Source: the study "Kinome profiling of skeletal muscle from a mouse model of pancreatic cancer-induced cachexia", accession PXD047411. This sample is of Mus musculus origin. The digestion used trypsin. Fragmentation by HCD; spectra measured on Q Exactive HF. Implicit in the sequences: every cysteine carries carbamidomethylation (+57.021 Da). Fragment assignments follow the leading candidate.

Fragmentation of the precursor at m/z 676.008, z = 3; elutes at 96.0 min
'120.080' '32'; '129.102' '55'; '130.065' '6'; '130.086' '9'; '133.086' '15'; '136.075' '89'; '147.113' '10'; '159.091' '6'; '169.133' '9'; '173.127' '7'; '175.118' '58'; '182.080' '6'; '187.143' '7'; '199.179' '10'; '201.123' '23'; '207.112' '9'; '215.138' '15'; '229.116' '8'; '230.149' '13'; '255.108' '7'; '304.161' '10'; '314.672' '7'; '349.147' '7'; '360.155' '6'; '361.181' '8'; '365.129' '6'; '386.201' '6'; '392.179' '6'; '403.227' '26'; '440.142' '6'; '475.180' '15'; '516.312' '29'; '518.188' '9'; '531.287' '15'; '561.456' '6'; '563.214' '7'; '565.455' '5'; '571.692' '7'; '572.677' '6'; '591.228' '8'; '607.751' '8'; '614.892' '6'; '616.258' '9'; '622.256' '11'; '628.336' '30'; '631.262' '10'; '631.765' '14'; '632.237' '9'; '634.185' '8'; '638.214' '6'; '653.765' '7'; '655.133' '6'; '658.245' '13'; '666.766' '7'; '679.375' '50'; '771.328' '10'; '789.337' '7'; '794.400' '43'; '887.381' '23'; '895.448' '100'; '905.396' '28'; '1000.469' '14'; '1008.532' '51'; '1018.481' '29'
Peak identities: 175.118 y1 | 304.161 y2 | 403.227 y3 | 516.312 y4 | 679.375 y5 | 794.400 y6 | 895.448 y7 | 1008.532 y8 | 230.149 b2 | 905.396 b9 | 1018.481 b10 | 386.201 y3-NH3 | 887.381 b9-H2O | 1000.469 b10-H2O | 173.127 int(SI-CO) | 187.143 int(IT-CO) | 201.123 int(SI) | 215.138 int(IT) | 229.116 int(VE) | 360.155 int(PDF) | 392.179 int(DYL) | 475.180 int(PDFD) | 120.080 immonium F | 136.075 immonium Y
Possible sequences:
1. TKPDFDGGSIITDYLVER - 99%
Elemental formula: C90H140N22O31
Theoretical neutral mass: 2025.0055 Da
Intensity explained: 63%
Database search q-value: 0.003
Protein: Titin (Ttn, A2ASS6)
Residues whose order the peaks leave open: T1-K2, P3-S9